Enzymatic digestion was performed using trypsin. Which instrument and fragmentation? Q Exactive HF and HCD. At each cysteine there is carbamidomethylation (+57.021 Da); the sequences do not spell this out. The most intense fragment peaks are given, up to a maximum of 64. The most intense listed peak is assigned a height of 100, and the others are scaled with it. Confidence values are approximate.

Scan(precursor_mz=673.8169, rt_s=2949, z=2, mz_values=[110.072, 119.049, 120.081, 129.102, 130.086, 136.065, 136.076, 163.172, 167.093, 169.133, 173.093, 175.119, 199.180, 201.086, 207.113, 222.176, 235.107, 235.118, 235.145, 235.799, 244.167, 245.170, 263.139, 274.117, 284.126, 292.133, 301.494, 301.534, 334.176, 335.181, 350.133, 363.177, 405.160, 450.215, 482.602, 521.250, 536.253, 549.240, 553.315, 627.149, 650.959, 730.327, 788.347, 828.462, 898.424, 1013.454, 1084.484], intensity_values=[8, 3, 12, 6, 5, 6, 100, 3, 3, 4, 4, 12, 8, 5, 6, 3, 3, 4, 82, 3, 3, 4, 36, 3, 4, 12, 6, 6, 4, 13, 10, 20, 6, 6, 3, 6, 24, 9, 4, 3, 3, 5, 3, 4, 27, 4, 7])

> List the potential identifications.
VYADPAGHPFCL
Match confidence: 99%

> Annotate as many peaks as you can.
136.076 is immonium Y | 235.145 is a(2) | 263.139 is b(2) | 898.424 is y(8) | 536.253 is y(4) | 363.177 is internal PAGH | 292.133 is y(2) | 120.081 is immonium F | 350.133 is internal YAD | 110.072 is immonium H | 1084.484 is y(10) | 405.160 is internal PFC | 207.113 is internal YA-CO | 730.327 is y(6) | 334.176 is b(3) | 1013.454 is y(9) | 235.118 is internal HP | 284.126 is internal ADP | 235.107 is internal YA

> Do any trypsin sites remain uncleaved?
No site was missed.